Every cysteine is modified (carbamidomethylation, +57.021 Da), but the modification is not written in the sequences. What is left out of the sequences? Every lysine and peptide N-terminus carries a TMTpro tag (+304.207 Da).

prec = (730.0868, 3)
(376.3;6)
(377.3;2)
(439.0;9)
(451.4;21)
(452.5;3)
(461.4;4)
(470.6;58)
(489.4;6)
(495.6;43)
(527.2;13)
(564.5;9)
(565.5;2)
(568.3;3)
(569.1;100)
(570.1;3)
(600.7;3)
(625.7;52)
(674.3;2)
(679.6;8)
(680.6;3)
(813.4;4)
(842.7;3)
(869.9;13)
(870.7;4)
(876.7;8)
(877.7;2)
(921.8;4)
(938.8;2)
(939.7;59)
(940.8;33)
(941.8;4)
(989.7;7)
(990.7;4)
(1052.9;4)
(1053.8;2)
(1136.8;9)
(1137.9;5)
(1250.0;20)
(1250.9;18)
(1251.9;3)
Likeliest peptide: EELEALFLPYDLK (confident, 99%)
PTMs: only the fixed ones
Chemical formula: C91[13C]14H164N16[15N]4O29
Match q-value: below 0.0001
From protein: RNA cytidine acetyltransferase (NAT10, Q9H0A0)
Measured neutral mass: 2187.239 Da
Identified fragments: 451.4 -> y1; 564.5 -> y2; 679.6 -> y3; 842.7 -> y4; 939.7 -> y5; 470.6 -> y5²⁺; 1052.9 -> y6; 527.2 -> y6²⁺; 600.7 -> y7²⁺; 876.7 -> b5; 439.0 -> b5²⁺; 989.7 -> b6; 495.6 -> b6²⁺; 1136.8 -> b7; 569.1 -> b7²⁺; 1250.0 -> b8; 625.7 -> b8²⁺; 869.9 -> b12²⁺; 921.8 -> y5-H2O; 452.5 -> y1+i; 565.5 -> y2+i; 680.6 -> y3+i; 877.7 -> b5+i; 940.8 -> y5+i; 990.7 -> b6+i; 1053.8 -> y6+i; 1137.9 -> b7+i; 1250.9 -> b8+i

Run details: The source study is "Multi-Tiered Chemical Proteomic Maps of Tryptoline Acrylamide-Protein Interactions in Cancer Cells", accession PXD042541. Source species: Homo sapiens. Experimental condition: strain: Ramos; material: cells. Protease for the digest: trypsin. Tandem mass spectra were obtained by CID. Expect fragment mass errors of up to 0.5 m/z.